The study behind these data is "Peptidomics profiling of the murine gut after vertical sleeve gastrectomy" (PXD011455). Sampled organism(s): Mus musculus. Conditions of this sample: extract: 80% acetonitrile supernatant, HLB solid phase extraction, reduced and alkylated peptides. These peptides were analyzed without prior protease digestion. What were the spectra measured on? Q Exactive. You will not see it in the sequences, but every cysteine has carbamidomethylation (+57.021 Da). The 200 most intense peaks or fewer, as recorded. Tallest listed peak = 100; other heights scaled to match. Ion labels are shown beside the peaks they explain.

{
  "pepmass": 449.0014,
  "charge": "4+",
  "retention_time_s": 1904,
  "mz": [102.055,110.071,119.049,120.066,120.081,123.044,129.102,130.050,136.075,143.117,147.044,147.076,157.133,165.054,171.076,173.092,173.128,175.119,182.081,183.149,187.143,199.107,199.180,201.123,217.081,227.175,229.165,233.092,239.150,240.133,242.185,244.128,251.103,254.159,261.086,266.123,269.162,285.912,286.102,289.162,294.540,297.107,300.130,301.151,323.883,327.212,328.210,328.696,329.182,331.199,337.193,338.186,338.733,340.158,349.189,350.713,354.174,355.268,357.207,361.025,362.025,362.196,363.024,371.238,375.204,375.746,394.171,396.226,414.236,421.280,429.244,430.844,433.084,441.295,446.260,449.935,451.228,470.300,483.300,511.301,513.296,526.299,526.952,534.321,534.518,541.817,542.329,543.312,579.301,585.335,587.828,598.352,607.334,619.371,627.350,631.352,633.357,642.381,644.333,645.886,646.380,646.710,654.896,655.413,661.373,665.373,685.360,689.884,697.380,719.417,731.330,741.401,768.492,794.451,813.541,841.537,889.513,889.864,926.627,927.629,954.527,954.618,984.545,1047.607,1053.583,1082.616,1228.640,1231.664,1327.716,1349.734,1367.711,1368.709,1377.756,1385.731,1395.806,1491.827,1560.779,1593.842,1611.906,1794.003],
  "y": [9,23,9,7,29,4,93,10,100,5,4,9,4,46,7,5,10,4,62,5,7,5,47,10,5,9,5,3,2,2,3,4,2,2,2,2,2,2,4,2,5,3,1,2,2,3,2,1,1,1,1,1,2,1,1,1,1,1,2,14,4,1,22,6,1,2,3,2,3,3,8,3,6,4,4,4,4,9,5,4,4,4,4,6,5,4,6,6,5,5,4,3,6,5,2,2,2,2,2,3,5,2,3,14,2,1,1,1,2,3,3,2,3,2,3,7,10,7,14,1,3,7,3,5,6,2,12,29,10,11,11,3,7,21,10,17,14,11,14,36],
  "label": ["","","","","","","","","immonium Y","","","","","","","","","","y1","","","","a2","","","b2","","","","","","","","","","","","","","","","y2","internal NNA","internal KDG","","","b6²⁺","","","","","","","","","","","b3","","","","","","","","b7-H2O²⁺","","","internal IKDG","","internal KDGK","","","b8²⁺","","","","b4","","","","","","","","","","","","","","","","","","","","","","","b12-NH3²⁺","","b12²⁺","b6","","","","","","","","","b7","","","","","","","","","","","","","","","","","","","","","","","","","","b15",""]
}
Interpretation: LIKDGKLIKNNASTDY [near certain, 99%]
Modified residues: none; Chemical formula: C79H133N21O26; Calculated monoisotopic mass: 1791.9731 Da; Matched intensity: 26%; Backbone bonds with an ion: 9 of 15; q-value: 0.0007; Species: Mus musculus; Precursor neutral mass: 1791.976 Da